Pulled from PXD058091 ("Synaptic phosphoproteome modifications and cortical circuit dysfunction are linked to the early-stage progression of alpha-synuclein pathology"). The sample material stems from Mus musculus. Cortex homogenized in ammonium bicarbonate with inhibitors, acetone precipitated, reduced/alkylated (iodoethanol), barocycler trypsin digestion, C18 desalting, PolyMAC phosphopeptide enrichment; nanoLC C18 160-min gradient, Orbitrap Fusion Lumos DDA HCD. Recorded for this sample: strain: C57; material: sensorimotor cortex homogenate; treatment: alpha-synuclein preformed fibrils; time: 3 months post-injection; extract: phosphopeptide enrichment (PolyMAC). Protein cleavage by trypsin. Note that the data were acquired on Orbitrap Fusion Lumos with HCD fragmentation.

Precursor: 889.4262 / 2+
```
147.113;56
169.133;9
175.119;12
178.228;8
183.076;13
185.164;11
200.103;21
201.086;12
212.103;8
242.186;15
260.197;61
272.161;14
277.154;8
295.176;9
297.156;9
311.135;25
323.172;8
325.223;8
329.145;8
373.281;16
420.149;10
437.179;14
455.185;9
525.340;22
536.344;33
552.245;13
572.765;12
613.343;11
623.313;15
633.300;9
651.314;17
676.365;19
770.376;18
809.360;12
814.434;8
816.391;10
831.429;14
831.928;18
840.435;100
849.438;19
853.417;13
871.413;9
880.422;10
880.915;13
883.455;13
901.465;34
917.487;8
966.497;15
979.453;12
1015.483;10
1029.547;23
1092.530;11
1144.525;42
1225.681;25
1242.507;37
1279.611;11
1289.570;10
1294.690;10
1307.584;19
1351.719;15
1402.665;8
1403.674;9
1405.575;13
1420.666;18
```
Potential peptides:
#1 [+42.0106]-GTQGS[+79.9663]PVKSYDYLLK: 0.99
Chemical formula: C77H121N18O28P
Precursor error: +2.4 ppm
Matched intensity: 62%
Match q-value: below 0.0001
Explained peaks:
147.113	y1
183.076	b2-H2O
201.086	b2
242.186	y2-H2O
260.197	y2
277.154	internal-YL
311.135	b3-H2O
325.223	internal-PVK
329.145	b3
373.281	y3
455.185	b5-H3PO4
536.344	y4
552.245	b6-H3PO4
572.765	b11-H3PO4^2+
613.343	y10^2+
651.314	b7-H3PO4
676.365	y12-H3PO4^2+
814.434	y6
840.435	precursor-H3PO4^2+
880.422	precursor-H2O^2+
880.915	precursor-NH3^2+
883.455	y7-H2O
901.465	y7
1144.525	b11-H3PO4
1225.681	y10
1242.507	b11
1307.584	b12-H3PO4
1351.719	y12-H3PO4
1405.575	b12
1420.666	b13-H3PO4